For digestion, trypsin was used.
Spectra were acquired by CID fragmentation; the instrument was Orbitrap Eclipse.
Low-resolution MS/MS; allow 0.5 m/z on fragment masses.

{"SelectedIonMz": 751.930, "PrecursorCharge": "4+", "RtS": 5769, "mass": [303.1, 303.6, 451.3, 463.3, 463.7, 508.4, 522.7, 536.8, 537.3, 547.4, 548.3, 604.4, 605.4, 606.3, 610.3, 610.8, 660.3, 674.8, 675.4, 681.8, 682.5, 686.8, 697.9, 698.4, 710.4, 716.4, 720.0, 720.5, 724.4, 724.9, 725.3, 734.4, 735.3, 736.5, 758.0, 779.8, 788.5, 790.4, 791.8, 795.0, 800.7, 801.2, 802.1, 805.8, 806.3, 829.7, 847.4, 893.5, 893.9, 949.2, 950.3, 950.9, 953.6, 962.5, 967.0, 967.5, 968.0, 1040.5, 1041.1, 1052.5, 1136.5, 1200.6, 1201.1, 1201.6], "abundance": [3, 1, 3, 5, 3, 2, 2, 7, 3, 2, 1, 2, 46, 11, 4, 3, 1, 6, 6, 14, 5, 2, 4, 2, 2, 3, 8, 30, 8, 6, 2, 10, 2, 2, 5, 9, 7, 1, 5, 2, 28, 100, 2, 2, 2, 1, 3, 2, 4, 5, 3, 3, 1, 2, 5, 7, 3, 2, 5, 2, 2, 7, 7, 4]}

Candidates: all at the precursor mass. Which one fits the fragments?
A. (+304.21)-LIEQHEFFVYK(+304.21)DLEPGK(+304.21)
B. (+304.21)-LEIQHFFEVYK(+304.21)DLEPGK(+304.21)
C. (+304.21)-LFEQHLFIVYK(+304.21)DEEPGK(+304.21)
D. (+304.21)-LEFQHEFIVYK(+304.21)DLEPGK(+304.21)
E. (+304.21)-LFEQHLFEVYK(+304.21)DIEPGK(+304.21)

Option B. The counts of b and y ions that match are 23 for A, 27 for B, 15 for C, 20 for D and 23 for E.

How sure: 0.99
Peak identities:
y1	451.3
y3	605.4
y4	734.4
y5	847.4
y6	962.5
y8^2	779.8
y10^2	893.5
y11^2	967.0
y12^2	1040.5
b2	547.4
b4	788.5
b6^2	536.8
b8^2	674.8
b9^2	724.4
b11^3	681.8
b12^3	720.5
b14^3	801.2
y4-18	716.4
y3 iso1	606.3
y4 iso1	735.3